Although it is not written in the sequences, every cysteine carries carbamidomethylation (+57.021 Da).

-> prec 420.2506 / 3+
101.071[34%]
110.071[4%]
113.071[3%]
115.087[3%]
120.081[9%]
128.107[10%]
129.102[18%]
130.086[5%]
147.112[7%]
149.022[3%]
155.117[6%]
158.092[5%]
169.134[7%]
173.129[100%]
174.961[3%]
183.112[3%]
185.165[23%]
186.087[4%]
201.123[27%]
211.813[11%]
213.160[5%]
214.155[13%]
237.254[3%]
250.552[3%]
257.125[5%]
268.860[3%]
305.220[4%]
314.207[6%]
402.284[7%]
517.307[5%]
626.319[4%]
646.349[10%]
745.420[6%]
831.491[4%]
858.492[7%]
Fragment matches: 147.112 y1+ +K | 402.284 y3+ +RV | 517.307 y4+ +N[+0.9840] | 646.349 y5+ +E | 745.420 y6+ +V | 858.492 y7+ +L | 201.123 b2+ +TV | 129.102 y1-H2O+ | 130.086 y1-NH3+ | 183.112 b2-H2O+ | 173.129 a2+ | 185.165 internal VL-CO | 213.160 internal VL | 314.207 internal TVL
Sequence: TVTVLVEN[+0.9840]RVK
Estimated confidence: 99%
Other contenders: none
Mods: deamidation on N8; Elemental formula: C55H99N15O18; Calculated monoisotopic mass: 1257.7293 Da; Intensity explained: 62%; Bond coverage: 7 of 10; Source protein: Small ribosomal subunit protein uS17 (rpsQ, Q0K628); Protein positions: 27-37; Taxon: Cupriavidus necator; Stretches of unproven order: T1-V2, T3-V4, R9-V10

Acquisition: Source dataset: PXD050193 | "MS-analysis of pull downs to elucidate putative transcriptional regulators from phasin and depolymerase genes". The biological source of the sample is Cupriavidus necator H16. Peptides were generated by digestion with trypsin. Instrument: Q Exactive HF. Multiply charged fragments may be listed at their singly charged m/z, since the data were charge-deconvoluted.